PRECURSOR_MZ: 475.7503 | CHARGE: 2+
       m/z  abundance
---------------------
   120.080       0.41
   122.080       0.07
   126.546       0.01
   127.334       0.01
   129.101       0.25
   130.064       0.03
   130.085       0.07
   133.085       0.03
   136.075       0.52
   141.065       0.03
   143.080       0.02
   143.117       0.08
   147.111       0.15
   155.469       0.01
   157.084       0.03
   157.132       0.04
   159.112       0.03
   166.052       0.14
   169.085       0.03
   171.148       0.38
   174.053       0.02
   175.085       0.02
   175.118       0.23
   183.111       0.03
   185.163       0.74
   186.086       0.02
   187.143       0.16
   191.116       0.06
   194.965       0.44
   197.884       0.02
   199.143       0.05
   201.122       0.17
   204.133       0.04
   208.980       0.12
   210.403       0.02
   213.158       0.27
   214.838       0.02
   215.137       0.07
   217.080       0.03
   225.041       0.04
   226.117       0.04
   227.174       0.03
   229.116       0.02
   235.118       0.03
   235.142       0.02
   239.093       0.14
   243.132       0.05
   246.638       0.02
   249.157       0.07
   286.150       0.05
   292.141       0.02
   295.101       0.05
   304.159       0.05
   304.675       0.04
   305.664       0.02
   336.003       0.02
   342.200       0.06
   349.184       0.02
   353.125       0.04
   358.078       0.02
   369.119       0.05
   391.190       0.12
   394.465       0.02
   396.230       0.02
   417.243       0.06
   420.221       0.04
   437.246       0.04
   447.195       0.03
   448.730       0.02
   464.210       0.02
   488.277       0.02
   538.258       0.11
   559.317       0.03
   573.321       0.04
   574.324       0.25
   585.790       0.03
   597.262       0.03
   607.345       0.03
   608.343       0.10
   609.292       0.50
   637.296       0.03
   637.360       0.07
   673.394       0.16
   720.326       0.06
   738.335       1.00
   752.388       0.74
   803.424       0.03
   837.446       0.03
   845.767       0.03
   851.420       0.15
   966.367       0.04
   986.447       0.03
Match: VLEAFSER 99%
Modified residues: none; Formula: C42H67N11O14; Calculated mass: 949.4869 Da; Precursor error: -0.9 ppm; Intensity explained: 39%; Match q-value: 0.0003; Observed mass: 949.486 Da; Order not fixed by the main ion series: none
Ion assignments: 120.080 imm. F | 175.118 y1+ | 185.163 a2+ | 213.158 b2+ | 286.150 y2-H2O+ | 304.159 y2+ | 342.200 b3+ | 391.190 y3+ | 538.258 y4+ | 609.292 y5+ | 720.326 y6-H2O+ | 738.335 y6+ | 851.420 y7+

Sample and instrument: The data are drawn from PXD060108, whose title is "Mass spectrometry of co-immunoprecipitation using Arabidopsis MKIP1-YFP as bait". The sample was taken from Arabidopsis thaliana. Sample details: strain: Col-0; extract: anti-YFP co-immunoprecipitate. The sample was digested using trypsin. Data were collected on Q Exactive. Charge deconvolution was applied to those fragments whose charge was readable.